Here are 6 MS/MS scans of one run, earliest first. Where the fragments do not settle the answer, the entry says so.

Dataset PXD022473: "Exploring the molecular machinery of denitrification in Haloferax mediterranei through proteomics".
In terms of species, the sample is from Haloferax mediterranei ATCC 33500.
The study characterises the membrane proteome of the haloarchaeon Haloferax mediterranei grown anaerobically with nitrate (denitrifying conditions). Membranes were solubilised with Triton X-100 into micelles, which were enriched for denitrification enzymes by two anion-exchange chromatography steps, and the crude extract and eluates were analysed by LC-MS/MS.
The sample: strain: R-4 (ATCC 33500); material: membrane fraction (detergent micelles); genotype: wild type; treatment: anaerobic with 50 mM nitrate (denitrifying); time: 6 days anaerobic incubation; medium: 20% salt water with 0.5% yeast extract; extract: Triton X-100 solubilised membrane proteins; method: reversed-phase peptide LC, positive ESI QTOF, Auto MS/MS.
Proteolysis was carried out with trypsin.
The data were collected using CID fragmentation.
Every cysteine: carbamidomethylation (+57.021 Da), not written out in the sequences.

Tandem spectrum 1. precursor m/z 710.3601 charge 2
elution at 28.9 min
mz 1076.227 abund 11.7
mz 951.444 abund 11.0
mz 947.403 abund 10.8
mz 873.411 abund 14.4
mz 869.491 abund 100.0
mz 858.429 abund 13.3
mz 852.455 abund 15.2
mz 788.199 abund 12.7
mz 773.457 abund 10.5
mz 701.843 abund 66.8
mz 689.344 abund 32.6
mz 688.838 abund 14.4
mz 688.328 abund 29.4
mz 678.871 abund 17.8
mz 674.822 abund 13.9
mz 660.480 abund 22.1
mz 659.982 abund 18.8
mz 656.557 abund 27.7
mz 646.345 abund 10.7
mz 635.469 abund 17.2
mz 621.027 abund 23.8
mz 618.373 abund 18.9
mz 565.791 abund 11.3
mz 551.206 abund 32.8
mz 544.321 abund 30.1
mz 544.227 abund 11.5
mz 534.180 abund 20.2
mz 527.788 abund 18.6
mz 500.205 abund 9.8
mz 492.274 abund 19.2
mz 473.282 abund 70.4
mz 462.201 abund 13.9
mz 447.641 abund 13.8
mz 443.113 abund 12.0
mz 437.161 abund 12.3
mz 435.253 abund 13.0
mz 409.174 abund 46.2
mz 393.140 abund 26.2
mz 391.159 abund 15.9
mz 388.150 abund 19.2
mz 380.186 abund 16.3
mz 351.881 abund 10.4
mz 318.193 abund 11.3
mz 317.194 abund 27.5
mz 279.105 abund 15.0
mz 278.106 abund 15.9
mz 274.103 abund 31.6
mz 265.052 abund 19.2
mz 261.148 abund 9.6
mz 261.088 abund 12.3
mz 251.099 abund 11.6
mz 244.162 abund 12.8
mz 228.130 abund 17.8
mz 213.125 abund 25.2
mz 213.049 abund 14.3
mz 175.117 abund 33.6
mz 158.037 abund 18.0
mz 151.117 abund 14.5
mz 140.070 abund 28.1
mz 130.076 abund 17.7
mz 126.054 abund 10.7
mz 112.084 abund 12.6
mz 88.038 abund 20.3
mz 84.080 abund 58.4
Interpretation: ASDYNPGK(+43.01)AGVAAR
Reliability: fair, 80%
Runners-up: none found
Neutral mass: 1418.706 Da
Peak labels: {"175.117": "y1 +R", "317.194": "y3 +AA", "473.282": "y5 +GV", "544.321": "y6 +A", "869.491": "y9 +PGK(+43.01)", "435.253": "y9 2+", "492.274": "y10 2+ +N", "674.822": "y13 2+ +SDY", "274.103": "b3 +ASD", "437.161": "b4 +Y", "551.206": "b5 +N", "947.403": "b9", "852.455": "y9-NH3", "534.180": "b5-NH3", "701.843": "precursor-NH3 2+", "393.140": "internal DYN", "88.038": "imm D"}

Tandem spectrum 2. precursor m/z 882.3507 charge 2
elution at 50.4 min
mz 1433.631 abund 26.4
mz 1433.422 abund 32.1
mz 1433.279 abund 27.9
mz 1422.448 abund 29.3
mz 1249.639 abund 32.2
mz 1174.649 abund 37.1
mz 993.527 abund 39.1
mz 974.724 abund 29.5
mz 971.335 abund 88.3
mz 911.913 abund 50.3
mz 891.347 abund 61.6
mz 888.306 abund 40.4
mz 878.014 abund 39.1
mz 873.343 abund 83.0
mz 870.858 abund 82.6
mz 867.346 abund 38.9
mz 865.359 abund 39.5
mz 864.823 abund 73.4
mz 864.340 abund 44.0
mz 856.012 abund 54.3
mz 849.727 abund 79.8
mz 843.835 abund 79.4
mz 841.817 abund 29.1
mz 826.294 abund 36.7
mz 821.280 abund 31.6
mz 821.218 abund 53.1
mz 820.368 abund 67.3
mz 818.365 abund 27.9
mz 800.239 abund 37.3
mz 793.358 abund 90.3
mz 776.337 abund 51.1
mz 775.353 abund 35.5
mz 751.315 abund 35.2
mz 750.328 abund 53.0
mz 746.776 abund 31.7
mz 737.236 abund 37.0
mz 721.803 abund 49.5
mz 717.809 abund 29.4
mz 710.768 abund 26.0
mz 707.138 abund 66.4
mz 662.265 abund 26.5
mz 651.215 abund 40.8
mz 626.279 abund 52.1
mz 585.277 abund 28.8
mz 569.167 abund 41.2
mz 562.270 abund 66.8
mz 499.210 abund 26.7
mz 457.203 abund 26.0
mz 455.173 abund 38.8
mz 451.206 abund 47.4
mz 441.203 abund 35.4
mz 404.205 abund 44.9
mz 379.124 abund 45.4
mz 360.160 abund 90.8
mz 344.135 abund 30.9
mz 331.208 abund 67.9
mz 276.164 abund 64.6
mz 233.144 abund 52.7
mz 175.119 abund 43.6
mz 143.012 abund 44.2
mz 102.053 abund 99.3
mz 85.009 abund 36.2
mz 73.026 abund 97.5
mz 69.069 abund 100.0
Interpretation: none found
Neutral mass: 1762.687 Da

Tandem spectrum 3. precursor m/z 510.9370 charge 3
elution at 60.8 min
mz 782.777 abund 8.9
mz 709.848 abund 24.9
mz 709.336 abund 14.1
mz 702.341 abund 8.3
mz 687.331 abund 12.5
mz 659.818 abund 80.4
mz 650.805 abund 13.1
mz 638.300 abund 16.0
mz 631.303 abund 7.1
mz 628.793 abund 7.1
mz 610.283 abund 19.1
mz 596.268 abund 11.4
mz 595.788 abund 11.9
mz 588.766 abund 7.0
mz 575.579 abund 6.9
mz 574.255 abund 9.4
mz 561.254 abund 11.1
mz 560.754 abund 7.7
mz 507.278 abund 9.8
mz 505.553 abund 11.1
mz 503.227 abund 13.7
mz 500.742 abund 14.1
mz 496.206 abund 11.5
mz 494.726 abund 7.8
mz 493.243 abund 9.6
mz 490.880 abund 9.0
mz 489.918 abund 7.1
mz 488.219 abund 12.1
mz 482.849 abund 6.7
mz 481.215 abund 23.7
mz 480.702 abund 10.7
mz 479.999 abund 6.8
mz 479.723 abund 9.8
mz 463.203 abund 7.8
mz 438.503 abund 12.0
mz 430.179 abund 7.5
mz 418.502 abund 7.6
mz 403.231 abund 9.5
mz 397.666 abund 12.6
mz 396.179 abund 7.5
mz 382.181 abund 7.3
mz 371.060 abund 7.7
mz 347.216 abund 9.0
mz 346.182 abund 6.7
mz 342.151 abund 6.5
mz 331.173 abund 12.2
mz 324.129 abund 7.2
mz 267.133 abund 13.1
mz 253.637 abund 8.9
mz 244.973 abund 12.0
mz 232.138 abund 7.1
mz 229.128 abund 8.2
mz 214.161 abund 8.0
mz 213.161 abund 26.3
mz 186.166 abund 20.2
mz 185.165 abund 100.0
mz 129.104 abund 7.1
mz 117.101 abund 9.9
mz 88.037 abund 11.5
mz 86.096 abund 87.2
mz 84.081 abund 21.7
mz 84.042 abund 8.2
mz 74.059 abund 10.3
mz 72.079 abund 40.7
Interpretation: not identified
Neutral mass: 1529.789 Da

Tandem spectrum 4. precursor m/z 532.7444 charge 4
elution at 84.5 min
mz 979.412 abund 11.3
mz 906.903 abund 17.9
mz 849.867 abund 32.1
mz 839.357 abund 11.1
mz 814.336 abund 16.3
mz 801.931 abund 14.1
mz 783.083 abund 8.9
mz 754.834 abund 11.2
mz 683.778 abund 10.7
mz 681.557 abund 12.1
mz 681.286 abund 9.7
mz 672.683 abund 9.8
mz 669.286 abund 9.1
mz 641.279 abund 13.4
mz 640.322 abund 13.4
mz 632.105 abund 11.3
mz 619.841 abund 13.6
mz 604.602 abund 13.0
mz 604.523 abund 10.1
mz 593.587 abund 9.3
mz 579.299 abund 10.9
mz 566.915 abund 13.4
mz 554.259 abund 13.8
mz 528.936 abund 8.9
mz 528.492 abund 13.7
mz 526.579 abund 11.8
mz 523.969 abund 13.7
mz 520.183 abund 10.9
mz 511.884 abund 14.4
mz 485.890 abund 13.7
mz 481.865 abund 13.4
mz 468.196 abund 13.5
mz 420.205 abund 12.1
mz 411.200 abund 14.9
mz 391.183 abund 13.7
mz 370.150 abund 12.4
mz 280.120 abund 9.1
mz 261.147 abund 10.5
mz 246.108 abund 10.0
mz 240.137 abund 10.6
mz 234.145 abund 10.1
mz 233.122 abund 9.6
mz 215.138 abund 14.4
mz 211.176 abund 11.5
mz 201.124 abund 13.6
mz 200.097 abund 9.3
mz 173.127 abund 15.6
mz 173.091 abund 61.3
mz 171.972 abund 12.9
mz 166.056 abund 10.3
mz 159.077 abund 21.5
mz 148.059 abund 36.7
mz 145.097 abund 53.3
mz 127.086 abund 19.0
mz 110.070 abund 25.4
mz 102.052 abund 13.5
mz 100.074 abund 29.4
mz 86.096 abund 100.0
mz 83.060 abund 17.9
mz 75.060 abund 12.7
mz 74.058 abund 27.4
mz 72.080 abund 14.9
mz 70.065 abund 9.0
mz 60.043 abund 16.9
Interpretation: ATGSLAEVHVLDGDESFTLE with a potassium ion in place of a proton (+37.956 Da); the site is not settled
Reliability: tentative, 40%
Runners-up: none found
Neutral mass: 2126.948 Da
Peak labels: {"148.059": "y1 +E", "261.147": "y2 +L", "814.336": "y14 2+", "849.867": "y15 2+ +A", "173.091": "b2 +AT", "145.097": "a2", "528.492": "precursor-NH3 4+", "246.108": "internal TGS", "60.043": "imm S", "72.080": "imm V", "74.058": "imm T", "86.096": "imm L/I", "110.070": "imm H"}

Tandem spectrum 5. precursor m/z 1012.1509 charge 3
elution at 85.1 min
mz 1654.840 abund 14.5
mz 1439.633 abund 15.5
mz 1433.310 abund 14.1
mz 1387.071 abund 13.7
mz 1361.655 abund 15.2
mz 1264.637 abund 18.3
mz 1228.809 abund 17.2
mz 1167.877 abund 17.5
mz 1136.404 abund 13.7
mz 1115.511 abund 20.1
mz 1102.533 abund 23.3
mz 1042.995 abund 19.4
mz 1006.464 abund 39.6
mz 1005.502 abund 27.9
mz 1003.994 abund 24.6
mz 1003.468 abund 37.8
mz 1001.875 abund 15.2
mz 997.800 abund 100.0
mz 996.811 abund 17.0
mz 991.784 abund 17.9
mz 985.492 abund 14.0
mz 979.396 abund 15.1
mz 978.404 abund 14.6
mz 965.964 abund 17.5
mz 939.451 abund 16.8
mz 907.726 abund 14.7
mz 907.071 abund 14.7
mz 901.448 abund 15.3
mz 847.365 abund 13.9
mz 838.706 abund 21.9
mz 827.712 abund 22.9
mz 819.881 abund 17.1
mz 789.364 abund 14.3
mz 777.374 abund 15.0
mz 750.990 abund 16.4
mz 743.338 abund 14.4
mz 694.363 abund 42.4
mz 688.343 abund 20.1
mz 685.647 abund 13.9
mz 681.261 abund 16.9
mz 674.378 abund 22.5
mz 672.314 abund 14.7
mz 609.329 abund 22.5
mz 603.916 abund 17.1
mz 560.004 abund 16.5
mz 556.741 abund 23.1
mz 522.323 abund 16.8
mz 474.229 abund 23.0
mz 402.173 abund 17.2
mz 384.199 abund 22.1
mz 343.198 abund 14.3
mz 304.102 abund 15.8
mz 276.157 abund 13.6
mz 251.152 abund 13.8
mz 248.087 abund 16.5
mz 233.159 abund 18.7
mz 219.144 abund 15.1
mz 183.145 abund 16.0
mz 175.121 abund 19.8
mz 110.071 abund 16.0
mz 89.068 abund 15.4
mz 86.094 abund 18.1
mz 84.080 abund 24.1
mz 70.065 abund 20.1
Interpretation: KVDEDEDFPLNK(+43.01)AEFVEEYGDHPIR
Reliability: speculative, 35%
Runners-up: none found
Neutral mass: 3033.431 Da
Peak labels: {"175.121": "y1 +R", "522.323": "y4 +HPI", "694.363": "y6 +GD", "1115.511": "y9 +EEY", "1361.655": "y11 +FV", "1102.533": "y18 2+", "343.198": "b3 +KVD", "978.404": "b8", "672.314": "y11-H2O 2+", "1006.464": "precursor-NH3 3+", "70.065": "imm P", "84.080": "imm K-NH3", "86.094": "imm L/I", "110.071": "imm H"}

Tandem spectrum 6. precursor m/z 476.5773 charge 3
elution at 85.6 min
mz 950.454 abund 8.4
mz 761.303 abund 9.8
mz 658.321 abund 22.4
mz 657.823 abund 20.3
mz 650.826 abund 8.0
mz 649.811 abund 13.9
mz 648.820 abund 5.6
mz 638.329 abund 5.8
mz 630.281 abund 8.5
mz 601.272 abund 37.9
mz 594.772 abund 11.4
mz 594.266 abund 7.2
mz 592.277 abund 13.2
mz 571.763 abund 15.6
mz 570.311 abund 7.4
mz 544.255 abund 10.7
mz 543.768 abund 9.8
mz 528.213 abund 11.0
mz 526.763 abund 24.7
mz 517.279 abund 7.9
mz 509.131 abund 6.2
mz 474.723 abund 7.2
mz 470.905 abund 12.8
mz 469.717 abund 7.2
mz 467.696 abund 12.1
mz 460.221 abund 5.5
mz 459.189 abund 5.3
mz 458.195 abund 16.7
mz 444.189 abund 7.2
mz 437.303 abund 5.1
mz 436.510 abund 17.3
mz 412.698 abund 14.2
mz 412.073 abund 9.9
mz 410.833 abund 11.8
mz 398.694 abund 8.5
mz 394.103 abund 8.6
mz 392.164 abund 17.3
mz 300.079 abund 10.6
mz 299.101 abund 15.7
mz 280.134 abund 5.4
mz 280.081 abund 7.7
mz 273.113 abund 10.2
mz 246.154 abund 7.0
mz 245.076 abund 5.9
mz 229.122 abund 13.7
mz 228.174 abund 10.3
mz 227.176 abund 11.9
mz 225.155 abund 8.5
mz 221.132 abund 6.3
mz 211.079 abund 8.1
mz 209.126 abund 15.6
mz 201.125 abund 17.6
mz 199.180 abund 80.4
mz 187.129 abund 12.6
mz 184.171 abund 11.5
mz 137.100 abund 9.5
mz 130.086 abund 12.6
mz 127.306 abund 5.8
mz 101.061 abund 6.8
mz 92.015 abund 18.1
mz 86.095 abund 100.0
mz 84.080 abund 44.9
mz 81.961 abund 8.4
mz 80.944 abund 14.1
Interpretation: no reliable match
Neutral mass: 1426.710 Da